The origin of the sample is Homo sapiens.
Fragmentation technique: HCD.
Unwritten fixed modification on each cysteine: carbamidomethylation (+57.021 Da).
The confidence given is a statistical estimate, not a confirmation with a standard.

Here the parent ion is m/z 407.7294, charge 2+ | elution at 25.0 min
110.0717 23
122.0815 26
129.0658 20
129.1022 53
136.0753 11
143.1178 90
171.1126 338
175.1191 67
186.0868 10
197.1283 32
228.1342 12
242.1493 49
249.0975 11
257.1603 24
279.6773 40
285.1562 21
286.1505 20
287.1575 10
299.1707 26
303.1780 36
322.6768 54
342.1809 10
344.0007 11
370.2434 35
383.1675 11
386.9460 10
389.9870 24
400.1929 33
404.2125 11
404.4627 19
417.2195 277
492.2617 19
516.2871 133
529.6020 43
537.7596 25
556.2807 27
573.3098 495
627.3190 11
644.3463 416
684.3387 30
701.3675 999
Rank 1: LGAGVNQR, probability 0.99
Formula: C33H59N13O11; Calculated mass: 813.4457 Da; Share of listed intensity explained: 88%; Bonds covered: 7 of 7; Protein's organism: Homo sapiens; Order taken from the database: none
Explained peaks: {"129.0658": "int GA", "143.1178": "a2", "171.1126": "b2", "175.1191": "y1", "186.0868": "int GAG", "228.1342": "int AGV", "242.1493": "b3", "285.1562": "int GAGV", "286.1505": "y2-NH3", "287.1575": "y5++", "299.1707": "b4", "303.1780": "y2", "322.6768": "y6++", "400.1929": "y3-NH3", "417.2195": "y3", "516.2871": "y4", "556.2807": "y5-NH3", "573.3098": "y5", "627.3190": "y6-NH3", "644.3463": "y6", "684.3387": "y7-NH3", "701.3675": "y7"}